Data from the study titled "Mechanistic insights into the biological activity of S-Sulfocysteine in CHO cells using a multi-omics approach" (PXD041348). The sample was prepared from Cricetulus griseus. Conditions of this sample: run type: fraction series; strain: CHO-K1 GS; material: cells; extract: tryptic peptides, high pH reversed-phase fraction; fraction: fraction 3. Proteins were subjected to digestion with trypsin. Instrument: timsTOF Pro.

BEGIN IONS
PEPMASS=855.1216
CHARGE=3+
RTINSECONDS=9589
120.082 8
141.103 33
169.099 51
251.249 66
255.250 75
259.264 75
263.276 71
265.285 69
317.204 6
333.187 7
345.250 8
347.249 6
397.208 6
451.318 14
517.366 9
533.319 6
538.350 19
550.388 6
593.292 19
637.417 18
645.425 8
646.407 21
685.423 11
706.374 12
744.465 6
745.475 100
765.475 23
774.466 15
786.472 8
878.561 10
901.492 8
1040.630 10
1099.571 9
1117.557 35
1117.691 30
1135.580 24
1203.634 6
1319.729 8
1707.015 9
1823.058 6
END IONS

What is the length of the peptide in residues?
It contains 17 residues.

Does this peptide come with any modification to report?
Yes, it is modified: a TMTpro tag on the N-terminus, carbamidomethylation on C5 and a TMTpro tag on K17.

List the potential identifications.
[TMTpro]-LVQEC[Carbamidomethyl]NSLSDVLDTFSK[TMTpro] [confident, 99%]

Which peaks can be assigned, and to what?
120.08 (immonium F); 451.32 (y1); 517.37 (b2); 538.35 (y2); 645.43 (b3); 685.42 (y3); 774.47 (b4); 786.47 (y4); 901.49 (y5); 1117.56 (b7-H2O); 1135.58 (b7)

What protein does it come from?
FAST kinase domain-containing protein 2 (Fastkd2, G3HDK4), residues 143 to 159.

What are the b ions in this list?
b2, b3, b4 and b7.

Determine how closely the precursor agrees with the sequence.
The error is -2.6 ppm relative to the theoretical m/z of 855.1238.